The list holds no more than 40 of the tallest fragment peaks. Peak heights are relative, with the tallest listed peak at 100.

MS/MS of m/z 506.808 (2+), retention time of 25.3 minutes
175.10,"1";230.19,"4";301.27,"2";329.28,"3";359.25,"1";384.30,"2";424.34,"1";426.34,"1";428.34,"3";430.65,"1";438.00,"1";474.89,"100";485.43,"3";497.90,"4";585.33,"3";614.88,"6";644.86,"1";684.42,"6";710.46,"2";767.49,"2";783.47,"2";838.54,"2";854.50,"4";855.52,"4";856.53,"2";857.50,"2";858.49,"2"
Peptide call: (tmt)-VVGPQGAR - 90%
Modifications: a TMT 6/10/11-plex tag on the N-terminus
Chemical formula: C41[13C]4H78N13[15N]O12
Theoretical neutral mass: 1011.6028 Da
Intensity explained: 18%
Backbone bonds with an ion: 6 of 7
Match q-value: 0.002
Source protein: Collagen alpha-2(I) chain (Col1a2, Q01149)
Residues: 164-171
Organism: Mus musculus
Residues whose order the peaks leave open: P4-Q5
Assignments: 175.10 -> y1 | 301.27 -> a1 | 329.28 -> b1 | 428.34 -> b2 | 485.43 -> b3 | 497.90 -> precursor-H2O^2 | 585.33 -> y6 | 684.42 -> y7 | 710.46 -> b5 | 767.49 -> b6 | 838.54 -> b7

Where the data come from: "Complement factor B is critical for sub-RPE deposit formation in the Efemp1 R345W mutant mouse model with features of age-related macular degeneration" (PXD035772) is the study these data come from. The biological material was derived from Mus musculus. The enzyme used for digestion was trypsin. The instrument was Orbitrap Fusion Lumos, and the fragmentation method was CID. Fragment m/z values are accurate only to about 0.5.